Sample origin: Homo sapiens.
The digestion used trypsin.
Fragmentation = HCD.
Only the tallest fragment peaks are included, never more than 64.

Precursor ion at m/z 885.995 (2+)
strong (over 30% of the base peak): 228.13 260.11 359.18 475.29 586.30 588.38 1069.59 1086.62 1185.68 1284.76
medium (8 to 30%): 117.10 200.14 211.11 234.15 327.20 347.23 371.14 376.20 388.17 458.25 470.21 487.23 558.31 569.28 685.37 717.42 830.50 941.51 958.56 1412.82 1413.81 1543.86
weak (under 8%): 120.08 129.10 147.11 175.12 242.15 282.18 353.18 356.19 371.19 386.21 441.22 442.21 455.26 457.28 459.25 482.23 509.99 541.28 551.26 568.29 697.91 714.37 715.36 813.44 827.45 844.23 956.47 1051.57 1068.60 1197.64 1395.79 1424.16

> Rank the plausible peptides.
  VQMQVVQQLEIQLSK	high

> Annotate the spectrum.
y1 (147.11) | y2 (234.15) | y3 (347.23) | y4 (475.29) | y5 (588.38) | y6 (717.42) | y7 (830.50) | y8 (958.56) | y9 (1086.62) | y10 (1185.68) | y11 (1284.76) | y12 (1412.82) | y13 (1543.86) | b2 (228.13) | b3 (359.18) | b4 (487.23) | b5 (586.30) | b6 (685.37) | y1-H2O (129.10) | y4-H2O (457.28) | y9-H2O (1068.60) | y9-NH3 (1069.59) | y12-NH3 (1395.79) | b2-NH3 (211.11) | b4-NH3 (470.21) | b5-H2O (568.29) | b5-NH3 (569.28) | a2 (200.14) | a5 (558.31) | internal QL (242.15) | internal QM (260.11) | internal QVV (327.20) | internal VQQ (356.19) | internal QMQ (388.17) | internal QVVQ (455.26)

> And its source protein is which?
Forkhead box protein P2 (FOXP2, O15409), residues 383 to 397.